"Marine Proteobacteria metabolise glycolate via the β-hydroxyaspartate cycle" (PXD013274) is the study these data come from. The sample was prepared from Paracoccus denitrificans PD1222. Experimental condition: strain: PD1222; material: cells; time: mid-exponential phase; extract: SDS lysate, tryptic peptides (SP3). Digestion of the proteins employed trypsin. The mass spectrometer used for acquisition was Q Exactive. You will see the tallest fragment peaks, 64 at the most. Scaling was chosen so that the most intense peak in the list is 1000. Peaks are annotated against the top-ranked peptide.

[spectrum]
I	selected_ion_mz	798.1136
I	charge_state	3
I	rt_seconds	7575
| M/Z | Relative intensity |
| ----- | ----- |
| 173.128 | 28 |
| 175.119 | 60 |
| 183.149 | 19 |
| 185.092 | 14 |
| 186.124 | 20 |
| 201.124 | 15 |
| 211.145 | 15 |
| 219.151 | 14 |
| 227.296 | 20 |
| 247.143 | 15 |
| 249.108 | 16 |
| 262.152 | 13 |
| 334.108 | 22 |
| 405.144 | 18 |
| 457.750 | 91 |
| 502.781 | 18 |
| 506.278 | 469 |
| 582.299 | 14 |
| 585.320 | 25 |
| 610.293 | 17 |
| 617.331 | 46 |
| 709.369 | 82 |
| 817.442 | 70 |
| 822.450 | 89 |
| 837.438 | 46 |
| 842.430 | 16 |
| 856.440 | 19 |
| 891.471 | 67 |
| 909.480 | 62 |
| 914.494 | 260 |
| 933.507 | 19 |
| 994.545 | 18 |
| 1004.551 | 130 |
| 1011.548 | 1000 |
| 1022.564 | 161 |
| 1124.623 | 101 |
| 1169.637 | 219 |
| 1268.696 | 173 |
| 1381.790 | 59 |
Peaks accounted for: 175.119 = y1+ +R, 617.331 = y5+, 817.442 = y7+ +SL, 914.494 = y8+ +P, 457.750 = y8++, 1011.548 = y9+ +P, 506.278 = y9++, 1124.623 = y10+ +L, 610.293 = b7+, 709.369 = b8+ +V, 822.450 = b9+ +I, 909.480 = b10+ +S, 1022.564 = b11+ +I, 1169.637 = b12+ +F, 585.320 = b12++, 1268.696 = b13+ +V, 1381.790 = b14+ +L, 891.471 = b10-H2O+, 1004.551 = b11-H2O+, 502.781 = b11-H2O++, 582.299 = a7+, 173.128 = int(SL-CO), 183.149 = int(LP-CO), 185.092 = int(PS), 201.124 = int(SL), 211.145 = int(LP), 219.151 = int(FV-CO), 247.143 = int(FV)
Top hit: ASSLGGHVISIFVLPPSLAELER (prob. 0.99)
Modifications: none
Formula: C109H178N28O32
Calculated monoisotopic mass: 2391.3162 Da
Mass error: +1.2 ppm
Matched intensity: 94%
Bonds covered: 12 of 22
Protein match: Guanylate kinase (gmk, A1B908)
Protein positions: 114-136
Protein's organism: Paracoccus denitrificans
Order not shown by the fragments: A1-H7, S17-L18, A19-E22